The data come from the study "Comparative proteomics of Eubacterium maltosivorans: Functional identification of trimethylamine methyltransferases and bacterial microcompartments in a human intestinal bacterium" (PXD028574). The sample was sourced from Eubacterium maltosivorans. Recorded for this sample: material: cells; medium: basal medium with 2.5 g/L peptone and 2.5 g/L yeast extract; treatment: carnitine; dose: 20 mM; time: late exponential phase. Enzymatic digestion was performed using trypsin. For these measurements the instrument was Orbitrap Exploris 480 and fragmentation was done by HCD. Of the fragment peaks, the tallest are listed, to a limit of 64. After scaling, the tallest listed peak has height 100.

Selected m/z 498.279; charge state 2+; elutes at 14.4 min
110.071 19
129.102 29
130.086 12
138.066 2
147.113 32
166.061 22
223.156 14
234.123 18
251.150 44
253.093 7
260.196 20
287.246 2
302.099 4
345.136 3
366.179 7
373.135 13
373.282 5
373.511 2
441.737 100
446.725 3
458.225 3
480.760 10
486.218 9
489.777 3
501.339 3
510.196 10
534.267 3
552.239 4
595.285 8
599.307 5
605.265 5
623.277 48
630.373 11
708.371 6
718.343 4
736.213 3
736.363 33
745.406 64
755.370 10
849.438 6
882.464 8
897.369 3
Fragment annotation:
147.113 → y1 +K
260.196 → y2 +L
373.282 → y3 +I
501.339 → y5 +GA
745.406 → y7 +DE
882.464 → y8 +H
441.737 → y8²⁺
251.150 → b2 +LH
366.179 → b3 +D
552.239 → b5 +EG
623.277 → b6 +A
736.363 → b7 +I
849.438 → b8 +L
129.102 → y1-H2O
130.086 → y1-NH3
605.265 → b6-H2O
718.343 → b7-H2O
223.156 → a2
595.285 → a6
253.093 → internal HD
302.099 → internal DEG
373.135 → internal DEGA
110.071 → H immonium
Possible sequences:
- LHDEGAILK, near certain
Modified residues: none | Molecular formula: C44H74N12O14 | Calculated monoisotopic mass: 994.5447 Da | Share of listed intensity explained: 79% | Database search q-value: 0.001 | From protein: Glu/Leu/Phe/Val dehydrogenase (CPZ25_019405, A0A4P9CF56) | Location: 189-197 | Species: Eubacterium maltosivorans | Cleavage: one end was not made by the enzyme | Stretches of unproven order: none